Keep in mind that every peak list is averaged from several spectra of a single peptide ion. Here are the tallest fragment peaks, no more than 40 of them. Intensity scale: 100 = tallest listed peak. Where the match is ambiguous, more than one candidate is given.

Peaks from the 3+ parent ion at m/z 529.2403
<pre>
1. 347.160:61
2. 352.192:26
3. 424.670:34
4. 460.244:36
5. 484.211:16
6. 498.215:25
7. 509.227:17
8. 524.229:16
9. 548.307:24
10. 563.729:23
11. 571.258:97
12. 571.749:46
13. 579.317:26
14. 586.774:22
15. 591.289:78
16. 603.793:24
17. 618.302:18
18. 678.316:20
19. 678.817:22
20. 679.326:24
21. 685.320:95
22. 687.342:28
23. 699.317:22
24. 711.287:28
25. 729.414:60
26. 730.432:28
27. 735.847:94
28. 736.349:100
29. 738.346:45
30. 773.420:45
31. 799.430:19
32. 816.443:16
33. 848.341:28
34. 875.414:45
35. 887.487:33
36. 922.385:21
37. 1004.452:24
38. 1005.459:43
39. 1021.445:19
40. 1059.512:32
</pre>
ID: DDTLHEHFMLGDR
Est. probability: 99%
Modifications: none | Formula: C67H100N20O23S | Explained intensity: 55% | Backbone bonds with an ion: 9 of 12 | Residues whose order the peaks leave open: T3-L4, G11-R13
Matched peaks:
347.16  y3
352.19  int. TLH
424.67  b7²⁺
460.24  y4
498.22  b8²⁺
563.73  b9²⁺
571.26  y9²⁺
591.29  y5
678.32  y11²⁺
678.82  y11²⁺ isotope
679.33  y11²⁺ 2nd isotope
711.29  b6
735.85  y12²⁺
736.35  y12²⁺ isotope
738.35  y6
848.34  b7
875.41  y7
1004.45  y8

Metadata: The sample analysed here came from Zea mays. Tandem mass spectra were obtained by CID.